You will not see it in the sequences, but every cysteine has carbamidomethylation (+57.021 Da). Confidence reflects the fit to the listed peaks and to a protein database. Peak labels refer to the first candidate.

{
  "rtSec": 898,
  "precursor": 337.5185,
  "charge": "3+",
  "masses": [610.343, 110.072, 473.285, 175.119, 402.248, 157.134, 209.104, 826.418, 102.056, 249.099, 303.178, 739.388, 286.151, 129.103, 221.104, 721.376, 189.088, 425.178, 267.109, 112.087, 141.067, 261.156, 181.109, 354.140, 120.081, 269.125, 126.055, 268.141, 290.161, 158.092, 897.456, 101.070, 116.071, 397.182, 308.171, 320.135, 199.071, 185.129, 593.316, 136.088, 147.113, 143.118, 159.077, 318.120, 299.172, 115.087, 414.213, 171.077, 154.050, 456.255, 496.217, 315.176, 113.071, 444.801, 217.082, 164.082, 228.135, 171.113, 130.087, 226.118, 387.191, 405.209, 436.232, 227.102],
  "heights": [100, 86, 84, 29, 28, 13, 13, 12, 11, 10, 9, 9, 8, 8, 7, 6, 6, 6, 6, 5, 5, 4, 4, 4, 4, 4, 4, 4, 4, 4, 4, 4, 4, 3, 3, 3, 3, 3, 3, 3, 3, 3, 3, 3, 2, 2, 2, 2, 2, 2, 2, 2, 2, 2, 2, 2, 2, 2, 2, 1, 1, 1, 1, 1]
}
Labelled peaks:
* 175.119 = y1
* 303.178 = y2
* 402.248 = y3
* 473.285 = y4
* 610.343 = y5
* 739.388 = y6
* 826.418 = y7
* 897.456 = y8
* 185.129 = b2
* 158.092 = y1-17
* 286.151 = y2-17
* 456.255 = y4-17
* 593.316 = y5-17
* 721.376 = y6-18
* 157.134 = a2
* 141.067 = internal AS-18
* 143.118 = internal AV-28
* 159.077 = internal AS
* 171.113 = internal AV
* 181.109 = internal HA-28
* 189.088 = internal SE-28
* 199.071 = internal SE-18
* 209.104 = internal HA
* 217.082 = internal SE
* 228.135 = internal VQ
* 249.099 = internal EH-18
* 267.109 = internal EH
* 299.172 = internal AVQ
* 308.171 = internal HAV
* 354.140 = internal SEH
* 425.178 = internal ASEH
* 436.232 = internal HAVQ
* 101.070 = immonium Q
* 102.056 = immonium E
* 110.072 = immonium H
* 112.087 = immonium R-17
Matches:
* LASEHAVQR | confident, 99%
PTMs: none; Formula: C42H71N15O14; Precursor neutral mass: 1009.534 Da

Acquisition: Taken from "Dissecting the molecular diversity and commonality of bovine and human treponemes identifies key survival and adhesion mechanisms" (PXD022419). Recorded for this sample: material: cell pellet. Cleaved with trypsin. MS instrument: Q Exactive.